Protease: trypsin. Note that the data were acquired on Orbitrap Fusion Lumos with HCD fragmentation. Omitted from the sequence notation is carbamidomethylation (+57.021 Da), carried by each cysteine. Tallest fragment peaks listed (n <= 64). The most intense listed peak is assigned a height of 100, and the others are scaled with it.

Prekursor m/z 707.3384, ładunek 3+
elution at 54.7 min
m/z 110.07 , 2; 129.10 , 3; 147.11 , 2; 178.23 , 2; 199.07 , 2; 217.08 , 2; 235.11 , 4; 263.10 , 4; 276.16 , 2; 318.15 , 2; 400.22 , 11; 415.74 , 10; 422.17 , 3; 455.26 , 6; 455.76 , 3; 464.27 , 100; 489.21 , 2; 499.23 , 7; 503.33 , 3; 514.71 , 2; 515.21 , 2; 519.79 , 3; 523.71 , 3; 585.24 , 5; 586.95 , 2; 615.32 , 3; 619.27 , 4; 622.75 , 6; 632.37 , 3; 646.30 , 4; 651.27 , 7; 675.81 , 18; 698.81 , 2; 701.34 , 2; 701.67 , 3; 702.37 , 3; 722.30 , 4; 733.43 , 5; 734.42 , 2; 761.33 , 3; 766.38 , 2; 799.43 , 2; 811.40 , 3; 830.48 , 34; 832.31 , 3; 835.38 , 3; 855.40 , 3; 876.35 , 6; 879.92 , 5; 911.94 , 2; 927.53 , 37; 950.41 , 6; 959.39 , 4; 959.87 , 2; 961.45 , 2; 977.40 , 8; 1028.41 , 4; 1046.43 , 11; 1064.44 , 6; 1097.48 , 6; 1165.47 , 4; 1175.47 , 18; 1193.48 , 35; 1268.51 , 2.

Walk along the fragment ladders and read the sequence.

The 3+ precursor ion, m/z 707.3384, has neutral mass 2118.993 Da.

Reading the y ions from the C-terminus, with water plus a proton (19.018) as the start:
y1 147.11: +128.09 = K
y? 503.33: +356.22 = unidentified residues
y? 632.37: +129.04 = E
y? 733.43: +101.06 = T
y? 830.48: +97.05 = P
y? 927.53: +97.05 = P
Last y -> MH+ (whole peptide): 1192.47 = unidentified residues

From the N-terminus, the b series, with one proton (1.007) as its origin:
b2 263.10: +262.09 = maybe D + F, or M + M; order not shown
b4 499.23: +236.13 = maybe H + V; order not shown
b5 646.30: +147.07 = F
b6 761.33: +115.03 = D
b7 876.35: +115.02 = D
b8 977.40: +101.05 = T
b9 1064.44: +87.04 = S
b10 1193.48: +129.04 = E

The steps fix [262.09 Da][236.13 Da]FDDTSEPPTE[356.22 Da]K, where a mass stands for residues that they leave open.

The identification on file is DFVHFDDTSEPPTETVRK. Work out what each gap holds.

262.09 Da is DF, whose residues add up to 262.095.
236.13 Da is VH, whose residues add up to 236.127.
356.22 Da is TVR, whose residues add up to 356.217.
The whole peptide comes to 2118.986 Da, against 2118.993 measured.

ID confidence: confident, 99%
Ions assigned: 110.07 (immonium H), 129.10 (y1-H2O), 147.11 (y1), 199.07 (internal-DT-H2O), 217.08 (internal-DT), 235.11 (a2), 263.10 (b2), 415.74 (y7²⁺), 455.26 (y8-H2O²⁺), 455.76 (y8-NH3²⁺), 464.27 (y8²⁺), 489.21 (b8²⁺), 499.23 (b4), 503.33 (y4), 519.79 (y9-H2O²⁺), 523.71 (b9-H2O²⁺), 586.95 (y15³⁺), 632.37 (y5), 646.30 (b5), 701.34 (precursor-H2O³⁺), 701.67 (precursor-NH3³⁺), 733.43 (y6), 761.33 (b6), 811.40 (y14²⁺), 830.48 (y7), 876.35 (b7), 879.92 (y15²⁺), 927.53 (y8), 959.39 (b8-H2O), 977.40 (b8), 1046.43 (b9-H2O), 1064.44 (b9), 1175.47 (b10-H2O), 1193.48 (b10)
Probable co-eluting peptide: LGM[Oxidation]FDLHYCDK, charge 2, m/z 707.81; its peaks: 318.15 (b3), 422.17 (y3), 585.24 (y4), 722.30 (y5), 835.38 (y6), 950.41 (y7), 1097.48 (y8), 1268.51 (b10)